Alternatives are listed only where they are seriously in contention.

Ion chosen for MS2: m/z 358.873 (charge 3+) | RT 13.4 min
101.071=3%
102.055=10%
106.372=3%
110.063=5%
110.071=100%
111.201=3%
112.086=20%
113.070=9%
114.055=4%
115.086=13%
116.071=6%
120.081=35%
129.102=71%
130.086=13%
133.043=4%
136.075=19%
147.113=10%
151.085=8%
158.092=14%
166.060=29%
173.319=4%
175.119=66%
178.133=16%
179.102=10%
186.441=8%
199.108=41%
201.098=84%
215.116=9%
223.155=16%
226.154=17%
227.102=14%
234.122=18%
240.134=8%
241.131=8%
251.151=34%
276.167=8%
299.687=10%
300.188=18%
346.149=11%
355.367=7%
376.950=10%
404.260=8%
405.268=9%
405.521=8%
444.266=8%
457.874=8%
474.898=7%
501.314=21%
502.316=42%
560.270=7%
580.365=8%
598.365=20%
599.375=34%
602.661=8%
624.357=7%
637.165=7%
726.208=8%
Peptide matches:
  LHPEPPKTR (99%)
Molecular formula: C48H79N15O13; Share of listed intensity explained: 32%; Neutral mass: 1073.597 Da
Fragment assignments:
175.119	y1
276.167	y2
404.260	y3
501.314	y4
598.365	y5
299.687	y5(2+)
251.151	b2
158.092	y1-NH3
223.155	a2
102.055	imm. E
110.071	imm. H
112.086	imm. R-NH3

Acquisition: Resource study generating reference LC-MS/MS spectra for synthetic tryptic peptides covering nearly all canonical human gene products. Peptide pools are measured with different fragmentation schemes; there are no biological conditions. Fragmentation was done with HCD. Source: synthetic peptides.